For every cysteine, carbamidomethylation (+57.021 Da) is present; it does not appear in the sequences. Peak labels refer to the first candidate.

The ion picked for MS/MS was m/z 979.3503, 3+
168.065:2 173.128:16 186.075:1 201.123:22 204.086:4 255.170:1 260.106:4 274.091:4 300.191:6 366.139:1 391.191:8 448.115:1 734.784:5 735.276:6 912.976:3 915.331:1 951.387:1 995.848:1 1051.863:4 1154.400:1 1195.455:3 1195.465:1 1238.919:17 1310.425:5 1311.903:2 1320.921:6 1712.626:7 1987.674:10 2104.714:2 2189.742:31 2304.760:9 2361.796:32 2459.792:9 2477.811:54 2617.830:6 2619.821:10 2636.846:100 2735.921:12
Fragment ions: 173.128 is a2 | 201.123 is b2 | 260.106 is internal-VC | 300.191 is b3 | 391.191 is y3 | 448.115 is internal-CN(+0.98)GD | 734.784 is y12 2+ | 951.387 is y7 | 1051.863 is y17 2+ | 1195.465 is y9 | 1238.919 is y21 2+ | 1310.425 is y22-NH3 2+ | 1712.626 is y14 | 1987.674 is y16 | 2189.742 is y18 | 2304.760 is y19 | 2361.796 is y20 | 2459.792 is y21-NH3 | 2619.821 is y22-NH3 | 2636.846 is y22 | 2735.921 is y23
Peptide matches: {"SLVCN(+0.98)GDSDCDEDSADEDRCEDSER": 0.95}
Modified residues: deamidation on N5
Theoretical neutral mass: 2935.0298 Da
Share of listed intensity explained: 76%
Cleavages seen: 13 of 24
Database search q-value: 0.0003
Taxon: Homo sapiens
Observed mass: 2935.029 Da
Residues whose order the peaks leave open: S1-L2, C10-D11, E12-D13, S14-D16, E17-D18, R19-D22, S23-R25

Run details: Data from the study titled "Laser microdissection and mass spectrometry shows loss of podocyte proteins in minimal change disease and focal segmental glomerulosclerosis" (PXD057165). The sample material stems from Homo sapiens. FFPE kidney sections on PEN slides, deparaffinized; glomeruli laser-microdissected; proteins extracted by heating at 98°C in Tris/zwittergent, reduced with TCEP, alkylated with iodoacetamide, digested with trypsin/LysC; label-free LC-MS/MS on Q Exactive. Recorded for this sample: material: kidney glomeruli (laser-microdissected, FFPE biopsy); clinical group: membranous nephropathy. Enzyme used for proteolysis: trypsin. Acquisition instrument: Q Exactive.